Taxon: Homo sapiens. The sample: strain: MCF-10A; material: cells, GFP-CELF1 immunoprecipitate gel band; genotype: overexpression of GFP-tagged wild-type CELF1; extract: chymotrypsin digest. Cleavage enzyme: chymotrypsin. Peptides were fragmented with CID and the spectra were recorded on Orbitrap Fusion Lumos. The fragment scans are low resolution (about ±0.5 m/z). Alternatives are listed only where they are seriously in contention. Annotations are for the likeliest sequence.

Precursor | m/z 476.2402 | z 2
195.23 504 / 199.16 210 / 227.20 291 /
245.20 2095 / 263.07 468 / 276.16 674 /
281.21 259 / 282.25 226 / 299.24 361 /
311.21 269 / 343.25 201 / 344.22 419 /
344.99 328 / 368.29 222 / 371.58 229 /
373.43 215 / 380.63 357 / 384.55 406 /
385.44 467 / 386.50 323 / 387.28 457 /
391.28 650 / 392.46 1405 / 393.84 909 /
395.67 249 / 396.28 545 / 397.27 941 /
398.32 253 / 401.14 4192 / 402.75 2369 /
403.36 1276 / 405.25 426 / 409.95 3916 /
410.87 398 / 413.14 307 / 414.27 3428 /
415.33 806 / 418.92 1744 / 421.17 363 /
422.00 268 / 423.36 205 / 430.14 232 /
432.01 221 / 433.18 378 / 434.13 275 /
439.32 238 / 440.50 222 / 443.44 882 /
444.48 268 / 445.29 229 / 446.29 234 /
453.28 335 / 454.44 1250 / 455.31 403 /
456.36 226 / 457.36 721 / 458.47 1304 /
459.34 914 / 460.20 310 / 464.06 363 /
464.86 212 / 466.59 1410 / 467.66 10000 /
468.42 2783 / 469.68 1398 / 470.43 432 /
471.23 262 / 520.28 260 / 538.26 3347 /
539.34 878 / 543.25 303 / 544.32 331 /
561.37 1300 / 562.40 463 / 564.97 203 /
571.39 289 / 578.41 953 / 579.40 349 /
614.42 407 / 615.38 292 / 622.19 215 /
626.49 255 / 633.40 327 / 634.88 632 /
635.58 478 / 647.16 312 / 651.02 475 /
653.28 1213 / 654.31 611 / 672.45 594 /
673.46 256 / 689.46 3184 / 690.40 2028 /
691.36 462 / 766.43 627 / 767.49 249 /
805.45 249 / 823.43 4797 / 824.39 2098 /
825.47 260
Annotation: 263.07 = y2 +ED | 391.28 = y3 +K | 538.26 = y4 +F | 653.28 = y5 +D | 766.43 = y6 +I | 823.43 = y7 +G | 299.24 = b3 +KGI | 414.27 = b4 +D | 561.37 = b5 +F | 689.46 = b6 +K | 409.95 = b7²⁺ +E | 245.20 = y2-H2O | 520.28 = y4-H2O | 805.45 = y7-H2O | 403.36 = y7-H2O²⁺ | 281.21 = b3-H2O | 396.28 = b4-H2O | 397.27 = b4-NH3 | 544.32 = b5-NH3 | 672.45 = b6-NH3 | 467.66 = precursor-H2O²⁺ | 398.32 = b4-NH3 M+1 | 415.33 = b4 M+1 | 539.34 = y4 M+1 | 562.40 = b5 M+1 | 654.31 = y5 M+1 | 673.46 = b6-NH3 M+1 | 767.49 = y6 M+1 | 824.39 = y7 M+1
Candidates:
* KGIDFKED (prob. 0.99)
PTMs: none | Elemental formula: C42H66N10O15 | Calculated mass: 950.4709 Da | Mass error: -5.3 ppm | Share of listed intensity explained: 52% | Cleavages seen: 7 of 7 | Protein match: Green fluorescent protein (GFP, P42212) | Position in protein: 126-133 | Taxon: Aequorea victoria | Residues the ladder does not order: none